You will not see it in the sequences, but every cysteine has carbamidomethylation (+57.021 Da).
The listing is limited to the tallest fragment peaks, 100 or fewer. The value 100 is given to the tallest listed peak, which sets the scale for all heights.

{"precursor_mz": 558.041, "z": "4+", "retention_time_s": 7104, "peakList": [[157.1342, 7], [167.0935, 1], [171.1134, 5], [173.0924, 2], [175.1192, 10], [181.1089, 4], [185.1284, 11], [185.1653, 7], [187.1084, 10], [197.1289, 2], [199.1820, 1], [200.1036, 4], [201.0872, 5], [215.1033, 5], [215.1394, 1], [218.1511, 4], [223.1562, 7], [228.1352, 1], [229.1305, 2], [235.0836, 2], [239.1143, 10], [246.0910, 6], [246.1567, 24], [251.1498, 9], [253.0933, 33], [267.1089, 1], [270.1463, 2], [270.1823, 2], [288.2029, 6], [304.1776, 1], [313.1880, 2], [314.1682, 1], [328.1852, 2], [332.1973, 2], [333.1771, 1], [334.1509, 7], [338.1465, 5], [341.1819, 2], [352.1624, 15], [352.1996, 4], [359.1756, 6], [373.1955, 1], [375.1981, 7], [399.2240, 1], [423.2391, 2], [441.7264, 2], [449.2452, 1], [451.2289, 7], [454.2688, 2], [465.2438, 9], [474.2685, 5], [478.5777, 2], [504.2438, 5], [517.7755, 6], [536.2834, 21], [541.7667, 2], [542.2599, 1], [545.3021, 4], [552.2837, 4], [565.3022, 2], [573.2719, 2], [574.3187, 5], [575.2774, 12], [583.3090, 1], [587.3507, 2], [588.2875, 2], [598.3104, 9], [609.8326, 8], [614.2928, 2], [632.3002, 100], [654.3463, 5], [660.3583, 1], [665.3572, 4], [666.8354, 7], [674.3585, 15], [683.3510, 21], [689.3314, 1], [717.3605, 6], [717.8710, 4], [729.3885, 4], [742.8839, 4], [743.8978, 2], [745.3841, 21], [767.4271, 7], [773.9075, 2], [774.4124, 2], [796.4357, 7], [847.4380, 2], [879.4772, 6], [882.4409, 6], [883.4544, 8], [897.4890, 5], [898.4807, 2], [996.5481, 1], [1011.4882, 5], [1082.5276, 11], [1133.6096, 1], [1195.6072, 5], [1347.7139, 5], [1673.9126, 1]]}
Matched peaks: 175.1192 -> y1 +R, 246.1567 -> y2 +A, 375.1981 -> y3 +E, 504.2438 -> y4 +E, 575.2774 -> y5 +A, 632.3002 -> y6 +G, 745.3841 -> y7 +I, 373.1955 -> y7++, 882.4409 -> y8 +H, 441.7264 -> y8++, 1011.4882 -> y9 +E, 1082.5276 -> y10 +A, 541.7667 -> y10++, 1195.6072 -> y11 +L, 598.3104 -> y11++, 666.8354 -> y12++ +H, 717.3605 -> y13++ +T, 478.5777 -> y13+++, 773.9075 -> y14++ +L, 847.4380 -> y15++ +F, 253.0933 -> b2 +HD, 352.1624 -> b3 +V, 465.2438 -> b4 +I, 536.2834 -> b5 +A, 683.3510 -> b6 +F, 796.4357 -> b7 +L, 897.4890 -> b8 +T, 449.2452 -> b8++, 517.7755 -> b9++ +H, 574.3187 -> b10++ +L, 609.8326 -> b11++ +A, 1347.7139 -> b12 +E, 674.3585 -> b12++, 742.8839 -> b13++ +H, 229.1305 -> y2-NH3, 614.2928 -> y6-H2O, 235.0836 -> b2-H2O, 334.1509 -> b3-H2O, 333.1771 -> b6-H2O++, 879.4772 -> b8-H2O, 665.3572 -> b12-H2O++, 157.1342 -> int. IA-CO, 171.1134 -> int. IG, 173.0924 -> int. AE-CO, 185.1284 -> int. IA, 187.1084 -> int. DV-CO, 197.1289 -> int. LT-H2O, 201.0872 -> int. AE, 215.1033 -> int. DV, 215.1394 -> int. LT, 223.1562 -> int. HL-CO, 239.1143 -> int. TH, 251.1498 -> int. HL, 267.1089 -> int. EH, 328.1852 -> int. DVI, 332.1973 -> int. IAF, 338.1465 -> int. AEH, 352.1996 -> int. LTH, 399.2240 -> int. DVIA, 423.2391 -> int. THLA, 451.2289 -> int. HLAE, 774.4124 -> y14++ M+1
Peptide matches:
  HDVIAFLTHLAEHIGAEEAR (firm)
Modified residues: none | Molecular formula: C99H153N29O30 | Monoisotopic mass: 2228.1338 Da | Intensity explained: 82% | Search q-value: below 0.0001 | Organism: Paracoccus denitrificans | Order not fixed by the main ion series: H1-D2

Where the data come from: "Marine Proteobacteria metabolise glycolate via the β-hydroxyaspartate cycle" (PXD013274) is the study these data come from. The sample comes from Paracoccus denitrificans PD1222. Cleaved with trypsin. MS used: Q Exactive.